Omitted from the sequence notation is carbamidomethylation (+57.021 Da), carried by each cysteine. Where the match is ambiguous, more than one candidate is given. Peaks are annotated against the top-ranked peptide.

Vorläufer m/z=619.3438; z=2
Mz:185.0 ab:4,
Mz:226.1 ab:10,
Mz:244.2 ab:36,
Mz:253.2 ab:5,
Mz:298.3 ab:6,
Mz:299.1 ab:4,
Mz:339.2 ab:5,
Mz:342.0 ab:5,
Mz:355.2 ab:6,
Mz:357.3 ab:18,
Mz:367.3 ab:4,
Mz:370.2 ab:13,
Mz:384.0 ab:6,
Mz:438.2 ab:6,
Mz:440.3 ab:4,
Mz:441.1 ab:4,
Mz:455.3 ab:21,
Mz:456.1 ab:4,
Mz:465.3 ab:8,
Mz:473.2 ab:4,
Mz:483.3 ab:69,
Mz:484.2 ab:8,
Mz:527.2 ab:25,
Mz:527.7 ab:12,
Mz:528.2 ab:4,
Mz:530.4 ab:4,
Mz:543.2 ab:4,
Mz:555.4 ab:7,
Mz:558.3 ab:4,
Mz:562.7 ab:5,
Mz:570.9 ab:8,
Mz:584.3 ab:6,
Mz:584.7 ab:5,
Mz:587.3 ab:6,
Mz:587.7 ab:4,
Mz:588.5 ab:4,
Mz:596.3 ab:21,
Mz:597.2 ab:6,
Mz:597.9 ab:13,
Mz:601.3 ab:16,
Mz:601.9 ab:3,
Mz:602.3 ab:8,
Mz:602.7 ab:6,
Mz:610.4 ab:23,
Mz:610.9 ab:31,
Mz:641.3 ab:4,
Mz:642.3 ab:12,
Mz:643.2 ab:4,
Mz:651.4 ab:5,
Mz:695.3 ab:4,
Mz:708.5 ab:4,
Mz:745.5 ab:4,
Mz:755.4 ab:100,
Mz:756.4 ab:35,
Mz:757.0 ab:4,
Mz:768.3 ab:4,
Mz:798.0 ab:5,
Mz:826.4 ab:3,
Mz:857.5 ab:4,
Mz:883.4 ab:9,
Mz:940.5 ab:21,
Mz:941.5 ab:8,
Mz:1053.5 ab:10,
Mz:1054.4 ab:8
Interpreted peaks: 587.3 y7 | 755.4 y9 +PA | 826.4 y10 +A | 883.4 y11 +G | 940.5 y12 +G | 1053.5 y13 +L | 527.2 y13 2+ | 298.3 b3 +LAL | 355.2 b4 +G | 483.3 b6 +GA | 651.4 b8 +PA | 708.5 b9 +G | 641.3 y8-NH3 | 465.3 b6-H2O | 455.3 a6 | 610.4 p-H2O 2+ | 484.2 b6 iso1 | 756.4 y9 iso1 | 941.5 y12 iso1 | 1054.4 y13 iso1
Candidates:
1. LALGGAPAGPAGTGK, probability 0.99
Modifications: none; Elemental formula: C54H92N16O17; Calculated mass: 1236.6826 Da; Mass error: -7.7 ppm; Explained intensity: 53%; Bonds covered: 7 of 14; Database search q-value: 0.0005; Measured neutral mass: 1236.673 Da; Stretches of unproven order: L1-A2, P7-A8, P10-K15

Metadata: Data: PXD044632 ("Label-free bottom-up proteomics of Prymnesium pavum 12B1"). The sample was obtained from Prymnesium parvum. The protease here was trypsin. Spectra from Orbitrap Fusion, fragmentation method CID. Expect fragment mass errors of up to 0.5 m/z.